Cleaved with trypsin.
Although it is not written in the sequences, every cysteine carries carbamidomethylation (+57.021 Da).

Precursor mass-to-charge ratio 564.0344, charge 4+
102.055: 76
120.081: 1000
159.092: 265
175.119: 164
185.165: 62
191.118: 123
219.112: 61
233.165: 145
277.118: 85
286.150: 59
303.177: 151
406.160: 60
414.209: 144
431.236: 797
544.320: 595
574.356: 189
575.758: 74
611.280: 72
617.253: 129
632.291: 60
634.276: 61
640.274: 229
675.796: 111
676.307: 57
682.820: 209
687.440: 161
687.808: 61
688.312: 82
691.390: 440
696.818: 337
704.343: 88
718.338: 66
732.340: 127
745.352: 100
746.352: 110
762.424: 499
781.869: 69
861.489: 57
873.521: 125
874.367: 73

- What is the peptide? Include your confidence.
  SERDEKEFEELVAFIQQR
ID confidence: 99%
Runners-up: -

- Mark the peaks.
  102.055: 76 [E immonium]
120.081: 1000 [F immonium]
159.092: 265 [?]
175.119: 164 [y1]
185.165: 62 [?]
191.118: 123 [int AF-28]
219.112: 61 [int AF]
233.165: 145 [?]
277.118: 85 [int EF]
286.150: 59 [y2-17]
303.177: 151 [y2]
406.160: 60 [int EFE]
414.209: 144 [y3-17]
431.236: 797 [y3]
544.320: 595 [y4]
574.356: 189 [?]
575.758: 74 [b9^2+]
611.280: 72 [?]
617.253: 129 [b5]
632.291: 60 [?]
634.276: 61 [?]
640.274: 229 [b10^2+]
675.796: 111 [?]
676.307: 57 [?]
682.820: 209 [?]
687.440: 161 [?]
687.808: 61 [b11-18^2+]
688.312: 82 [b11-18^2+ 13C]
691.390: 440 [y5]
696.818: 337 [b11^2+]
704.343: 88 [?]
718.338: 66 [?]
732.340: 127 [?]
745.352: 100 [b6]
746.352: 110 [b12^2+]
762.424: 499 [y6]
781.869: 69 [b13^2+]
861.489: 57 [y7]
873.521: 125 [?]
874.367: 73 [?]